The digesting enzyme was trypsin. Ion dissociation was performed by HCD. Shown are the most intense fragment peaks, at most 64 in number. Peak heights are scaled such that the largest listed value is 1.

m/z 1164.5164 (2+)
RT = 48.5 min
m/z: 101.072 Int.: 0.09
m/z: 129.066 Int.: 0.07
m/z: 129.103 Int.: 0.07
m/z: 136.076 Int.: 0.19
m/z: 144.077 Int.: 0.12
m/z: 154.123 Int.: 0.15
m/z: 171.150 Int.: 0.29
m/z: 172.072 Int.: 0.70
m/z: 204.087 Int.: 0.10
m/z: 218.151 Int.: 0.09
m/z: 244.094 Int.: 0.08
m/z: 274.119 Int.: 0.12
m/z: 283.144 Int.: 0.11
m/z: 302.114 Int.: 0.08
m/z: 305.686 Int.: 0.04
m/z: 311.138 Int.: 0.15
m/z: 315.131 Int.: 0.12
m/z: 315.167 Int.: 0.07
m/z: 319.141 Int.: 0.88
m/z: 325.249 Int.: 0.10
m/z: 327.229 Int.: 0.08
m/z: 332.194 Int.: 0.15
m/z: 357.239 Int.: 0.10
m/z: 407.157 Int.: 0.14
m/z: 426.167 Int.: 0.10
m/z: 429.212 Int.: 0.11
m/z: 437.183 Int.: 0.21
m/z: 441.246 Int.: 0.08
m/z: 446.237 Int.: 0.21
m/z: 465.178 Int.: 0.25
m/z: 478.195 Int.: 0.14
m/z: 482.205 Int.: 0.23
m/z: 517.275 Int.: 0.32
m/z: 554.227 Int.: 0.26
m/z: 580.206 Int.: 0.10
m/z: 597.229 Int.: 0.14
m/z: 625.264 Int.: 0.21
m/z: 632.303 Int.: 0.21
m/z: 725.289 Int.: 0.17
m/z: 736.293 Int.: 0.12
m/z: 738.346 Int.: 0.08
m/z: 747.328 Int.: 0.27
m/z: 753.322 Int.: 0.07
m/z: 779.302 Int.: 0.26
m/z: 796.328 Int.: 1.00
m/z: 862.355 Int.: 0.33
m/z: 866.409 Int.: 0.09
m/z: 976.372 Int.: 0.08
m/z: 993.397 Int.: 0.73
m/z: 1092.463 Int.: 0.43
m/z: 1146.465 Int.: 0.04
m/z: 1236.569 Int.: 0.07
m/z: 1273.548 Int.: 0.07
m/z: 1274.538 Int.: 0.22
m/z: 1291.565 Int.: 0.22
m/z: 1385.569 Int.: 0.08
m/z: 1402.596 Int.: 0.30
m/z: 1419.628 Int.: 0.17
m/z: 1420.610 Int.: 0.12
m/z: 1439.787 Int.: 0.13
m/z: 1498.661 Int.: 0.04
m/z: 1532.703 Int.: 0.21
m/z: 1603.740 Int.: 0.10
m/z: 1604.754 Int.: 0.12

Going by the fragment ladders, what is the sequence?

With a charge of 2+, the precursor at m/z 1164.5164 amounts to 2327.018 Da as a neutral molecule.

y ladder (C-terminus first), start = water + proton (19.018):
y2 218.151: +199.133 = a gap that could be A + K
y3 332.194: +114.043 = N
y4 446.237: +114.043 = N
y5 517.275: +71.038 = A
y6 632.303: +115.028 = D
y7 747.328: +115.025 = D
y8 862.355: +115.027 = D
y9 993.397: +131.042 = M
y10 1092.463: +99.066 = V
y12 1291.565: +199.102 = a gap that could be A + Q
y13 1419.628: +128.063 = Q
y14 1532.703: +113.075 = L/I
y15 1603.740: +71.037 = A
Last y ion to MH+: 724.29 = a stretch that the mass alone does not identify

Stepping through the b ions from the N-terminus, beginning from a proton (1.007):
b ion 172.072: +171.065 = a gap that could be G + N
b ion 319.141: +147.069 = F
b ion 482.205: +163.064 = Y
b ion 597.229: +115.024 = D
b ion 725.289: +128.060 = Q
b ion 796.328: +71.039 = A
b ion 1236.569: +440.241 = a stretch that the mass alone does not identify

Partial sequence: [171.065 Da]FYDQALQ[199.102 Da]VMDDDANN[199.133 Da]. L = Leu or Ile.

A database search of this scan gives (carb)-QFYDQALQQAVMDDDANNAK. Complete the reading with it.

171.065: (carb)-Q, 171.064 by calculation
199.102: QA, 199.096 by calculation
199.133: AK, 199.132 by calculation
The peptide's calculated mass is 2327.012 Da.

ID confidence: fairly high, 90%
Explained peaks: 218.151: y2 +AK, 332.194: y3 +N, 446.237: y4 +N, 517.275: y5 +A, 632.303: y6 +D, 747.328: y7 +D, 862.355: y8 +D, 993.397: y9 +M, 1092.463: y10 +V, 1291.565: y12 +QA, 1419.628: y13 +Q, 1532.703: y14 +L, 1603.740: y15 +A, 866.409: y16++ +Q, 172.072: b1 +(carb)-Q, 319.141: b2 +F, 482.205: b3 +Y, 597.229: b4 +D, 725.289: b5 +Q, 796.328: b6 +A, 1236.569: b10, 129.103: y1-H2O, 315.167: y3-NH3, 429.212: y4-NH3, 976.372: y9-NH3, 1146.465: y11-NH3, 1273.548: y12-H2O, 1274.538: y12-NH3, 1402.596: y13-NH3, 302.114: b2-NH3, 465.178: b3-NH3, 580.206: b4-NH3, 779.302: b6-NH3, 144.077: a1, 244.094: int DQ, 283.144: int FY-CO, 311.138: int FY, 315.131: int DQA, 407.157: int YDQ, 426.167: int FYD, 441.246: int QALQ, 478.195: int YDQA, 554.227: int FYDQ, 101.072: immonium Q, 136.076: immonium Y, 1604.754: y15 M+1